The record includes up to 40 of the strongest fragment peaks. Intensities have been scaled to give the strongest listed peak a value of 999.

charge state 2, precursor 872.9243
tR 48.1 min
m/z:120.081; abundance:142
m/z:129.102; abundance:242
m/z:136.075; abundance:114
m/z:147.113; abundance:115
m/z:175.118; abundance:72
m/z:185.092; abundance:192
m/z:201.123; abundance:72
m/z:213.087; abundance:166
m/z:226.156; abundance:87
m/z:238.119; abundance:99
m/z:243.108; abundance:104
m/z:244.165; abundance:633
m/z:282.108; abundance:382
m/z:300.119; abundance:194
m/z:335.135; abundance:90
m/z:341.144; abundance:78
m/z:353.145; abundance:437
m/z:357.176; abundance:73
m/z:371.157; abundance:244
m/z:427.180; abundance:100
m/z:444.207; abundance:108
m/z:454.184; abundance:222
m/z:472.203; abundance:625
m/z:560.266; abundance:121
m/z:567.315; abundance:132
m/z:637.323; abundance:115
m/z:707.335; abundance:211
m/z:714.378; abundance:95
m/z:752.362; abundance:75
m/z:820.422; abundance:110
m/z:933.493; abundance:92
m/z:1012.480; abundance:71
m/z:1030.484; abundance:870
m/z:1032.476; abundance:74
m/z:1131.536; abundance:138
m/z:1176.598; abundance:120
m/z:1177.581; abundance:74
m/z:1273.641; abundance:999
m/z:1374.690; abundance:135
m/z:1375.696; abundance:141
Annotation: 147.113: y1, 244.165: y2, 560.266: y6, 707.335: y7, 820.422: y8, 1176.598: y12, 1273.641: y13, 637.323: y13++, 1374.690: y14, 213.087: b2, 300.119: b3, 371.157: b4, 472.203: b5, 129.102: y1-H2O, 226.156: y2-H2O, 282.108: b3-H2O, 353.145: b4-H2O, 185.092: a2, 444.207: a5, 341.144: int. PGGE, 357.176: int. PSAT, 567.315: int. PGGELI, 120.081: immonium F, 1375.696: y14 13C
Sequence: DPSATPGGELIFGGSDPK (confidence 0.99)
Formula: C76H117N19O28
Monoisotopic mass: 1743.8315 Da
Share of listed intensity explained: 71%
Bonds covered: 10 of 17
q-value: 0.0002
Neutral mass: 1743.834 Da
Residues the ladder does not order: D1-P2, G7-L10, G13-D16

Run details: The protease here was trypsin. Peptide fragmentation: HCD.